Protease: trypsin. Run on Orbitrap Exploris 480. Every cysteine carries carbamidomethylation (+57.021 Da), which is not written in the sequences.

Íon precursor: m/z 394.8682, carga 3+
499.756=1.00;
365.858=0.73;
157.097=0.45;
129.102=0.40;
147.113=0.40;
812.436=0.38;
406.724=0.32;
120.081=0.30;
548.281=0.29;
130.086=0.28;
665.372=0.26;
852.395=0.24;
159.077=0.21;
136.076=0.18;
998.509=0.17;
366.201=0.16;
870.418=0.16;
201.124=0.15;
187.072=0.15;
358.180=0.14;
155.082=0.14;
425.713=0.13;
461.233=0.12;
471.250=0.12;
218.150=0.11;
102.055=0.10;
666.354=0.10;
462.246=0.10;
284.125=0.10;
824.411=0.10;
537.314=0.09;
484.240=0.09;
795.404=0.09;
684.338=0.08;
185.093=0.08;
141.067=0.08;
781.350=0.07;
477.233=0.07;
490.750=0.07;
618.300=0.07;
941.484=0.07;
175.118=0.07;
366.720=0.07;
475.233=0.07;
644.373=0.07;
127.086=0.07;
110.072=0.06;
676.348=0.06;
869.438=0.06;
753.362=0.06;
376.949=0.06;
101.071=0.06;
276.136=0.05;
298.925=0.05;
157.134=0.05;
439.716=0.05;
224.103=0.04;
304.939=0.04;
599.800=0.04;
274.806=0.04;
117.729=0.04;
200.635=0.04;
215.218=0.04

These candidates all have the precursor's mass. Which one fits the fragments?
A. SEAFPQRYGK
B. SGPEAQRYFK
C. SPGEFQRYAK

Which one? C, SPGEFQRYAK.

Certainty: 0.99
Interpreted peaks: {"499.756": "y8²⁺", "365.858": "y9³⁺", "157.097": "a2", "129.102": "y1-H2O", "147.113": "y1", "812.436": "y6", "406.724": "y6²⁺", "120.081": "imm(F)", "548.281": "y9²⁺", "130.086": "y1-NH3", "665.372": "y5", "159.077": "internal-GE-CO", "136.076": "imm(Y)", "998.509": "y8", "201.124": "y2-NH3", "187.072": "internal-GE", "155.082": "internal-PG", "471.250": "y7²⁺", "218.150": "y2", "102.055": "imm(E)", "284.125": "internal-PGE", "537.314": "y4", "185.093": "b2", "490.750": "y8-H2O²⁺", "941.484": "y7", "127.086": "internal-PG-CO", "101.071": "imm(Q)", "276.136": "internal-FQ", "224.103": "b3-H2O"}